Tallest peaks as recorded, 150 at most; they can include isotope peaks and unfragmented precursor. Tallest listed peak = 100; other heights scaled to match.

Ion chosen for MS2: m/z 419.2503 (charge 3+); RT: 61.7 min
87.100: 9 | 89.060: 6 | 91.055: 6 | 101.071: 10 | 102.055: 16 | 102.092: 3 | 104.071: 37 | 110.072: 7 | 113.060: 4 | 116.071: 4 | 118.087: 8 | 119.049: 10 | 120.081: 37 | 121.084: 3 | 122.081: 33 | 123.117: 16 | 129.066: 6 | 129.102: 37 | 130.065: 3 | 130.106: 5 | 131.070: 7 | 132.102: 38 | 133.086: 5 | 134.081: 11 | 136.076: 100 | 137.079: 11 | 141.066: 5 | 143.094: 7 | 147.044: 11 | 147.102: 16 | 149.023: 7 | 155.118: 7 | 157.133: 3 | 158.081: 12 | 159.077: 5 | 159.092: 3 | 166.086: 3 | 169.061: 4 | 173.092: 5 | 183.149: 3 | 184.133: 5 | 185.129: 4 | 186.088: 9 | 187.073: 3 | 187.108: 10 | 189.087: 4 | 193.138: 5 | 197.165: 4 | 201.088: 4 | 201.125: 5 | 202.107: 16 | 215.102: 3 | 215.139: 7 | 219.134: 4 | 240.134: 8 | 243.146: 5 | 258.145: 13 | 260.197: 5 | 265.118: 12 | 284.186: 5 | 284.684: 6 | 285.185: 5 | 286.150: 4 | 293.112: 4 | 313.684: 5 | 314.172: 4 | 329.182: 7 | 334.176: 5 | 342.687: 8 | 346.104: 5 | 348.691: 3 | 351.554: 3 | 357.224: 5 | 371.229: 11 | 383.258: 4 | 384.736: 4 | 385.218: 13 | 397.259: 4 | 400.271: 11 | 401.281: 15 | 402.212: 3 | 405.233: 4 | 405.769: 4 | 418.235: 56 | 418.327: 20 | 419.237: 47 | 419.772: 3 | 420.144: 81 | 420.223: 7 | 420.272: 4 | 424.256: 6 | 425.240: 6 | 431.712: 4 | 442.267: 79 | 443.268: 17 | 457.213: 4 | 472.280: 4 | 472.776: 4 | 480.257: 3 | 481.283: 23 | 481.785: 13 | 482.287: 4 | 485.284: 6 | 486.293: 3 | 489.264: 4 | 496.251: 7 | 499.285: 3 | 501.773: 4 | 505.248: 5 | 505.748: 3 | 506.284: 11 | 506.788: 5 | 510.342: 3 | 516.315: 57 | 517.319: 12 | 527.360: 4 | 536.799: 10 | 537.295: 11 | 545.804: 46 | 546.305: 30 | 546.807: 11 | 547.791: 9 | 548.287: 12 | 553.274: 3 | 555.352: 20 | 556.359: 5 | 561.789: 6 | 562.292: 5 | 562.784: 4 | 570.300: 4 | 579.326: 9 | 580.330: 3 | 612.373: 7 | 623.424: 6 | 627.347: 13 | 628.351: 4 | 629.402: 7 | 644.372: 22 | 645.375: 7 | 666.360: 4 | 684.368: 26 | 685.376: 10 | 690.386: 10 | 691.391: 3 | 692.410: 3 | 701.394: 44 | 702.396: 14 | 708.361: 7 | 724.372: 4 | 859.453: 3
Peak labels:
b4: 442.27
y4: 516.32
y6: 701.39
y1: 132.10
y6-NH3: 684.37
y5: 644.37
b5: 555.35
b4+i: 443.27
immonium E: 102.06
y6+i: 702.40
y5-NH3: 627.35
b2: 258.15
internal DRI: 385.22
y4+i: 517.32
b9^2: 506.28
b3: 371.23
immonium Q: 101.07
y6-NH3+i: 685.38
b2-H2O: 240.13
y6-NH3^2: 342.69
b6: 612.37
y5+i: 645.38
b4-NH3: 425.24
b4-H2O: 424.26
b9^2+i: 506.79
y5-H2O^2: 313.68
b5+i: 556.36
y5-NH3+i: 628.35
internal ELA: 314.17
internal GQDR: 457.21
y4-NH3: 499.29
Best match: KELALGQDRIL
Reliability: secure, 99%
Runners-up: n/a
Modified residues: none; Precursor mass error: -0.4 ppm; Bonds covered: 8 of 10; Taxon: Homo sapiens

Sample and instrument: Source organism: Homo sapiens. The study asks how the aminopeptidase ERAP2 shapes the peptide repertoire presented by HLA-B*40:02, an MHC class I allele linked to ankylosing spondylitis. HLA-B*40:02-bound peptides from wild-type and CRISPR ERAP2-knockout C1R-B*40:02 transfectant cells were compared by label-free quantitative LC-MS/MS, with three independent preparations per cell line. These are peptides measured without any protease digest. Measured on Q Exactive (HCD).